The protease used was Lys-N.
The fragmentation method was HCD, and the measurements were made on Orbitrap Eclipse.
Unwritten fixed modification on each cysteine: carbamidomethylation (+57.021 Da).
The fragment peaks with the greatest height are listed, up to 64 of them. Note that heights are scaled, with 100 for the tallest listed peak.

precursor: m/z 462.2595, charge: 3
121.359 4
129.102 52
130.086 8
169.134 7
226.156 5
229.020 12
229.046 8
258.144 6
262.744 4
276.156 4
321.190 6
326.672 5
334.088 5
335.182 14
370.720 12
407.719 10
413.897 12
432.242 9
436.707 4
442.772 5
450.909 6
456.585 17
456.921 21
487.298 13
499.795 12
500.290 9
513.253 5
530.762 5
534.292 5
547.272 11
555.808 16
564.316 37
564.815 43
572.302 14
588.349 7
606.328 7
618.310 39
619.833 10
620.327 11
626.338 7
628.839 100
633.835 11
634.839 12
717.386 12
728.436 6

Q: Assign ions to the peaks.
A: 487.298 (y(4)), 728.436 (y(6) +QI), 442.772 (y(7)^2 +R), 499.795 (y(8)^2 +N), 564.316 (y(9)^2 +E), 628.839 (y(10)^2 +E), 258.144 (b(2) +KE), 555.808 (y(9)-NH3^2), 619.833 (y(10)-H2O^2), 620.327 (y(10)-NH3^2), 456.585 (precursor-NH3^3), 456.921 (precursor-NH3^3 M+1), 564.815 (y(9)^2 M+1)

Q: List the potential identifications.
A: KEENRQILARQ
Posterior probability: 0.99
Alternatives: n/a
Looks chimeric with: KKDEAPVADGVEK/3 at m/z 462.58, with 276.156 (y(2)), 432.242 (y(4)), 547.272 (y(5)), 572.302 (b(5)), 618.310 (y(6))